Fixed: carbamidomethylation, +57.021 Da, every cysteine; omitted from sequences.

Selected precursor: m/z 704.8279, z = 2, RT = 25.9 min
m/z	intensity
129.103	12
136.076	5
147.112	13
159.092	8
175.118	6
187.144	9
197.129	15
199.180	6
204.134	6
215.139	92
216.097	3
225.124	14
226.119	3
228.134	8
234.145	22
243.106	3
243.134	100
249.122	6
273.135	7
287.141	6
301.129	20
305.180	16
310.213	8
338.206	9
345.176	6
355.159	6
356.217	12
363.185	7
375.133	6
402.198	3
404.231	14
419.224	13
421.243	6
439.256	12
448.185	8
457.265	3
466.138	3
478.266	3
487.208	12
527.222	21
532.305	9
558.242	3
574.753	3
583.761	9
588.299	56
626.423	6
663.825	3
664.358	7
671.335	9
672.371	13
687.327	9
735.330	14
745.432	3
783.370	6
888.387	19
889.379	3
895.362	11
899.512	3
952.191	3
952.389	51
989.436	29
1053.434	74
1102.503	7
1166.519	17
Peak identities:
147.112 → y1 +K
234.145 → y2 +S
363.185 → y3 +E
588.299 → y5 +PQ
735.330 → y6 +M(ox)
895.362 → y7 +C
448.185 → y7++
952.389 → y8 +G
1053.434 → y9 +T
527.222 → y9++
1166.519 → y10 +I
583.761 → y10++
243.134 → b2 +EL
356.217 → b3 +I
457.265 → b4 +T
129.103 → y1-H2O
345.176 → y3-H2O
671.335 → y6-CH4SO
888.387 → y8-CH4SO
989.436 → y9-CH4SO
574.753 → y10-H2O++
225.124 → b2-H2O
338.206 → b3-H2O
439.256 → b4-H2O
215.139 → a2
226.119 → int. PQ
355.159 → int. PQE
466.138 → int. TGCM(ox)
Assignment: ELITGCM(ox)PQESK
Match probability: 0.99
Calculated mass: 1407.6374 Da
Mass error: +2.7 ppm
Matched intensity: 71%
Backbone bonds with an ion: 9 of 11
Organism: Psylliodes chrysocephalus
Neutral mass: 1407.641 Da
Order not shown by the fragments: E1-L2, P8-Q9

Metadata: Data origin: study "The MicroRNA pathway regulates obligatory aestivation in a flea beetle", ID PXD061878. This one is from Psylliodes chrysocephalus. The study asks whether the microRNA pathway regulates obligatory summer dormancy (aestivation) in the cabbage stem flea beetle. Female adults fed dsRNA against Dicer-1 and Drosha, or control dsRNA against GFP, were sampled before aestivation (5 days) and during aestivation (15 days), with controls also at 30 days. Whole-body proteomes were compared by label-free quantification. Sample details: material: whole body, adult females (pool of 4). For digestion, trypsin was used. Instrument used: Q Exactive. Fragmentation used: HCD.